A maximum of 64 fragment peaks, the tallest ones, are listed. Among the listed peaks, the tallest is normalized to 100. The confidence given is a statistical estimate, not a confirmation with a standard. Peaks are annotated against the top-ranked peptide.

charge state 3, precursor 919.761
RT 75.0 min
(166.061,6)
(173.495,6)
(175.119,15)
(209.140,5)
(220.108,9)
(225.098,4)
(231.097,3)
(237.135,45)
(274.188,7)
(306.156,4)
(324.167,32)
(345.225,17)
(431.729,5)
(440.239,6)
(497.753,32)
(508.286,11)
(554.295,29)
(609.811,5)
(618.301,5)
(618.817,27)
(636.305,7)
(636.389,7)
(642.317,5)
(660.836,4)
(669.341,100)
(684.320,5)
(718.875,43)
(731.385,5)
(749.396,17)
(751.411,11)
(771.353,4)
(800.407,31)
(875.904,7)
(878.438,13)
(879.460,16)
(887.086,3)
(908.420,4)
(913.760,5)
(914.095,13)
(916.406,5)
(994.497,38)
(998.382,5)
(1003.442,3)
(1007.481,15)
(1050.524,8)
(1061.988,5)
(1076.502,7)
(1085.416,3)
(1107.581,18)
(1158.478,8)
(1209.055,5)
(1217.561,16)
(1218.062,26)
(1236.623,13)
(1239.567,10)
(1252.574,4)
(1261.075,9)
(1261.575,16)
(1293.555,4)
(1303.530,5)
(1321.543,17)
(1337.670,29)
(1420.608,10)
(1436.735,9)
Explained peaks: 175.119 y1, 274.188 y2, 345.225 y3, 508.286 y4, 636.389 y5, 751.411 y6, 440.239 y7++, 994.497 y8, 497.753 y8++, 1107.581 y9, 554.295 y9++, 1236.623 y10, 618.817 y10++, 1337.670 y11, 669.341 y11++, 1436.735 y12, 718.875 y12++, 800.407 y13++, 875.904 y14++, 1217.561 y21++, 1261.075 y22++, 237.135 b2, 324.167 b3, 636.305 b7, 749.396 b8, 878.438 b9, 1007.481 b10, 1158.478 b11, 1321.543 b12, 1420.608 b13, 431.729 y7-NH3++, 609.811 y10-H2O++, 1209.055 y21-NH3++, 306.156 b3-H2O, 618.301 b7-H2O, 731.385 b8-H2O, 1303.530 b12-H2O, 209.140 a2, 913.760 prec-H2O+++, 914.095 prec-NH3+++, 225.098 internal HS, 231.097 internal TE, 1218.062 y21++ isotope, 1261.575 y22++ isotope
Putative peptide: VHSPSGALEEC[Trioxidation]YVTEIDQDKYAVR (probable)
PTMs: trioxidation on C11
Molecular formula: C117H181N31O44S
Intensity explained: 86%
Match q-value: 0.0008
Observed mass: 2756.261 Da

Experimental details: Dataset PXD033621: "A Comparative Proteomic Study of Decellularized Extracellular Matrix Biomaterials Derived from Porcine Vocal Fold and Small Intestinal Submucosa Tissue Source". The origin of the sample is Sus scrofa. The sample: material: small intestinal submucosa; treatment: decellularized (commercial). Proteins were digested with trypsin. The mass spectrometer was Orbitrap Fusion.